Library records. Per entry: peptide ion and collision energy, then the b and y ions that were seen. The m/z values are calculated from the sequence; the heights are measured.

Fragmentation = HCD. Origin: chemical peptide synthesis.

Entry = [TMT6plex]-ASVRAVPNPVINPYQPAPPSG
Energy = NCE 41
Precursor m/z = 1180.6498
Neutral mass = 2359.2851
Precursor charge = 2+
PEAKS
[163.071, 4] <y2>
[260.124, 58] <y3>
[301.207, 3] <b1>
[357.177, 100] <y4>
[388.239, 3] <b2>
[428.214, 1] <y5>
[487.308, 3] <b3>
[525.267, 2] <y6>
[610.869, 25] <b10(2+)>
[643.409, 5] <b4>
[667.411, 12] <b11(2+)>
[714.446, 3] <b5>
[724.433, 21] <b12(2+)>
[772.959, 2] <b13(2+)>
[813.514, 4] <b6>
[854.491, 2] <b14(2+)>
[1024.610, 7] <b8>
[1220.731, 3] <b10>
[1333.815, 2] <b11>
[1447.858, 5] <b12>
END

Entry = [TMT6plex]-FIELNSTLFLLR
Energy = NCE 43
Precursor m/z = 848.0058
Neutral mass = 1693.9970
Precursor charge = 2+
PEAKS
[175.119, 64] <y1>
[288.203, 10] <y2>
[377.239, 100] <b1>
[401.287, 8] <y3>
[490.323, 33] <b2>
[548.355, 9] <y4>
[619.365, 67] <b3>
[661.440, 10] <y5>
[732.449, 36] <b4>
[762.487, 5] <y6>
[846.492, 23] <b5>
[849.519, 11] <y7>
[933.524, 12] <b6>
[963.562, 11] <y8>
[1034.572, 10] <b7>
[1076.646, 20] <y9>
[1147.656, 7] <b8>
[1205.689, 11] <y10>
[1294.724, 4] <b9>
[1318.773, 12] <y11>
END

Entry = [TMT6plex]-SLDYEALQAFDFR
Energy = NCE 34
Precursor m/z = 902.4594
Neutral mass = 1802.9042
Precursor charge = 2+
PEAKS
[175.119, 11] <y1>
[317.202, 15] <b1>
[322.187, 100] <y2>
[430.286, 7] <b2>
[545.313, 39] <b3>
[655.320, 3] <y5>
[708.377, 6] <b4>
[837.419, 17] <b5>
[896.462, 4] <y7>
[908.456, 17] <b6>
[967.500, 8] <y8>
[1021.540, 16] <b7>
[1149.599, 10] <b8>
[1220.636, 6] <b9>
[1259.605, 21] <y10>
[1374.632, 6] <y11>
[1482.731, 19] <b11>
[1487.717, 3] <y12>
END

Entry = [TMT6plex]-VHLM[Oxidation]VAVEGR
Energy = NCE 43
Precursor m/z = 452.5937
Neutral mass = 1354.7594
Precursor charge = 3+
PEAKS
[175.119, 12] <y1>
[232.140, 30] <y2>
[233.652, 22] <b2(2+)>
[290.194, 16] <b3(2+)>
[329.239, 58] <b1>
[361.183, 10] <y3>
[363.712, 15] <b4(2+)>
[413.246, 1] <b5(2+)>
[460.251, 13] <y4>
[466.298, 100] <b2>
[531.289, 26] <y5>
[579.382, 10] <b3>
[630.357, 15] <y6>
END